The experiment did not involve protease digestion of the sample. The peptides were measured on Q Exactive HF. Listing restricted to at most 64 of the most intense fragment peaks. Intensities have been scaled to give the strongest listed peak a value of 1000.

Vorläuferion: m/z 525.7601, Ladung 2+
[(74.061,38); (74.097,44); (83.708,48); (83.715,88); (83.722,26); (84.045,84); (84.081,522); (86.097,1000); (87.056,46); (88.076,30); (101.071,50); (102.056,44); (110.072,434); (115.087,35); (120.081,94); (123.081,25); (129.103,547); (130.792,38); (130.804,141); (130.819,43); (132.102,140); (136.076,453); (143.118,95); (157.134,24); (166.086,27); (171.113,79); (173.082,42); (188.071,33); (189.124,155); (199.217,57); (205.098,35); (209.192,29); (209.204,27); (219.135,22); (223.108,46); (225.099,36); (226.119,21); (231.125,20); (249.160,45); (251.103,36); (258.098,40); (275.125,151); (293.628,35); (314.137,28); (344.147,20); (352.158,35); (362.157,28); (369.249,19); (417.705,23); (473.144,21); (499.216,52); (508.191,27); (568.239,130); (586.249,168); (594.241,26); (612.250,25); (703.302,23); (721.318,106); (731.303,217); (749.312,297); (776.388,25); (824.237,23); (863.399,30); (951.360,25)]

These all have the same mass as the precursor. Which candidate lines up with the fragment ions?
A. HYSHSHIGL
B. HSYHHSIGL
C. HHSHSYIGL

C, namely HHSHSYIGL. b and y ions with a match: 4 for A, 4 for B and 9 for C.

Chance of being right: 0.99
Labelled peaks: 86.097 [imm L/I], 110.072 [imm H], 132.102 [y1], 136.076 [imm Y], 171.113 [y2-H2O], 189.124 [y2], 223.108 [int. SY-CO], 225.099 [int. HS], 251.103 [int. SY], 275.125 [b2], 293.628 [b5 2+], 344.147 [b3-H2O], 362.157 [b3], 499.216 [b4], 568.239 [b5-H2O], 586.249 [b5], 721.318 [a6], 731.303 [b6-H2O], 749.312 [b6], 776.388 [y7]